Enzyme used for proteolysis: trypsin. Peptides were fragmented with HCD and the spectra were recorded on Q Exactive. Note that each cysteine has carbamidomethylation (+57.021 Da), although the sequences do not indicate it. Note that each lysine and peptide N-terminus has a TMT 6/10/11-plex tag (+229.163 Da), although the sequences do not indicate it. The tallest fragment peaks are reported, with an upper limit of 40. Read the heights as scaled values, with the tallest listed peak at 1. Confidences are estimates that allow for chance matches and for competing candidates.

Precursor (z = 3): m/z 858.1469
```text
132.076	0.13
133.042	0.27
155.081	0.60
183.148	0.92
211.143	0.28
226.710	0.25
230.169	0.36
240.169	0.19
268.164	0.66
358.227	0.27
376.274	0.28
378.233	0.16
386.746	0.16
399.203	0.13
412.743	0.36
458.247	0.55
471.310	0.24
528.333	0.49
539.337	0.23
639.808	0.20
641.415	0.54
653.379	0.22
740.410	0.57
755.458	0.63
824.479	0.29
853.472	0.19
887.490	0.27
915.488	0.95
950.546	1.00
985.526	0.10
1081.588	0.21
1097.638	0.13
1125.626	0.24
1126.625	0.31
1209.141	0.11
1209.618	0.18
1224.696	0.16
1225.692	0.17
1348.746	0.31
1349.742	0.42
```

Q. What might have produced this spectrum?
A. QIGINCPIVPGIMPISNYK, 99%

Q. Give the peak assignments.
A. imm. C(cam) (133.042) | int PG (155.081) | int PI-CO (183.148) | int PI (211.143) | whole tag (230.169) | int PGI (268.164) | b1 (358.227) | y1 (376.274) | int PGIM (399.203) | b2 (471.310) | b3 (528.333) | y2 (539.337) | b4 (641.415) | y3 (653.379) | y4 (740.410) | b5 (755.458) | a6 (887.490) | b6 (915.488) | y6 (950.546) | y7 (1081.588) | a8 (1097.638) | b8 (1125.626) | b8 M+1 (1126.625) | b9 (1224.696) | b9 M+1 (1225.692) | y10 (1348.746) | y10 M+1 (1349.742)

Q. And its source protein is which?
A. Methylenetetrahydrofolate reductase (NADH) 1 (MTHFR1, Q9SE60), residues 210 to 228 (shared; other genes: 1).

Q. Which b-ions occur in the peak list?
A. b1, b2, b3, b4, b5, b6, b8 and b9.